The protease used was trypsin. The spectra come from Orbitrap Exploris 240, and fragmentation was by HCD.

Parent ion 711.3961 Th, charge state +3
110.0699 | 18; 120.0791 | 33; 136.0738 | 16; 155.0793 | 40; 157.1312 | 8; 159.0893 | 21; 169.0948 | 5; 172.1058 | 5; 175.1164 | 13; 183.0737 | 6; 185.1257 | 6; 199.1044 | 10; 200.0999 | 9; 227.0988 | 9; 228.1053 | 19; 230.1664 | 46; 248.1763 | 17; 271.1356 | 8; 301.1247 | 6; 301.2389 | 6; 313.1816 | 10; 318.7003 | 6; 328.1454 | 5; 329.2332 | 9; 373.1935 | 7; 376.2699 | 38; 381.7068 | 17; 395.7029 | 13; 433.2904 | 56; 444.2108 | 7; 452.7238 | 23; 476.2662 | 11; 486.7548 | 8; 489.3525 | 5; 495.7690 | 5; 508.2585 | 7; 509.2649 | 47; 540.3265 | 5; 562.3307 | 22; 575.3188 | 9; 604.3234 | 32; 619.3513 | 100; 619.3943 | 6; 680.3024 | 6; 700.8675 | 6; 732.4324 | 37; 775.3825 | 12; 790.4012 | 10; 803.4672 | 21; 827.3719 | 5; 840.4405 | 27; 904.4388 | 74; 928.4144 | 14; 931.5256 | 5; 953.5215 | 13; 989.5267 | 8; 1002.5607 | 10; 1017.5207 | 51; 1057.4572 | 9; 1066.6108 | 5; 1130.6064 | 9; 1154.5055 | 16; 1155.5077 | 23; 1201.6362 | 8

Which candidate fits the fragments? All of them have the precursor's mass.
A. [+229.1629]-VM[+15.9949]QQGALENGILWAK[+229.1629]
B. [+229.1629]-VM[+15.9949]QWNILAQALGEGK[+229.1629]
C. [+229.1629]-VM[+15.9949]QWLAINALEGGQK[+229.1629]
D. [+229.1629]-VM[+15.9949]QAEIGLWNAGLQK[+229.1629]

B = [+229.1629]-VM[+15.9949]QWNILAQALGEGK[+229.1629]. Matched b and y ions by option: 4 for A, 16 for B, 7 for C and 4 for D.

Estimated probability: 99%
Peak annotations: 376.2699 y1 +K[+229.1629]; 433.2904 y2 +G; 562.3307 y3 +E; 619.3513 y4 +G; 732.4324 y5 +L; 803.4672 y6 +A; 931.5256 y7 +Q; 1002.5607 y8 +A; 329.2332 b1 +[+229.1629]-V; 476.2662 b2 +M[+15.9949]; 604.3234 b3 +Q; 790.4012 b4 +W; 904.4388 b5 +N; 1017.5207 b6 +I; 1130.6064 b7 +L; 1201.6362 b8 +A; 540.3265 b3-CH4SO; 840.4405 b5-CH4SO; 953.5215 b6-CH4SO; 1066.6108 b7-CH4SO; 301.2389 a1; 989.5267 a6; 157.1312 int(LA-CO); 172.1058 int(AQ-CO); 185.1257 int(LA); 200.0999 int(AQ); 271.1356 int(AQA); 301.1247 int(WN); 313.1816 int(LAQ); 159.0893 imm(W); 230.1664 whole tag